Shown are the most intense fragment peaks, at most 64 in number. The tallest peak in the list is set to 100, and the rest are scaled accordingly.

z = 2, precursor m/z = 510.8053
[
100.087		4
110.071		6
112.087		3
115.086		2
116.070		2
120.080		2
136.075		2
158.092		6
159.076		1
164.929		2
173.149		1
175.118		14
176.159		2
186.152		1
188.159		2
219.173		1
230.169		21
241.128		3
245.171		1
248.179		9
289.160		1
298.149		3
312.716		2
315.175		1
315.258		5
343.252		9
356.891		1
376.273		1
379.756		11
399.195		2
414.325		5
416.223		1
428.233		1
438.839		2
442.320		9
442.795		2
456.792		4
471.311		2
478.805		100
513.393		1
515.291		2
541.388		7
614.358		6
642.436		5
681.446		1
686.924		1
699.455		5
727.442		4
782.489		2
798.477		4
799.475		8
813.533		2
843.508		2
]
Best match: [+229.1629]-LVVTGM[+15.9949]R
Conf.: 0.95
Theoretical neutral mass: 1019.6000 Da
Matched intensity: 68%
Backbone bonds with an ion: 6 of 6
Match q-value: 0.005
Source protein: Protein zyg-11 homolog B (Zyg11b, Q3UFS0)
Residues: 365-371
Organism: Mus musculus
Residues whose order the peaks leave open: none
Matched peaks: imm R-NH3 112.087, y1-NH3 158.092, y1 175.118, intact tag 230.169, y3-CH4SO 315.175, a1 315.258, b1 343.252, a2 414.325, y4-CH4SO 416.223, b2 442.320, p-CH4SO++ 478.805, a3 513.393, y5-CH4SO 515.291, b3 541.388, y6-CH4SO 614.358, b4 642.436, b5-H2O 681.446, b5 699.455, b6-CH4SO 782.489

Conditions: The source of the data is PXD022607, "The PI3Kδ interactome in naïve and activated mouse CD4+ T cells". The sample under study is from Mus musculus. The protein sample was treated with trypsin for digestion. Instrument: Q Exactive Plus, HCD.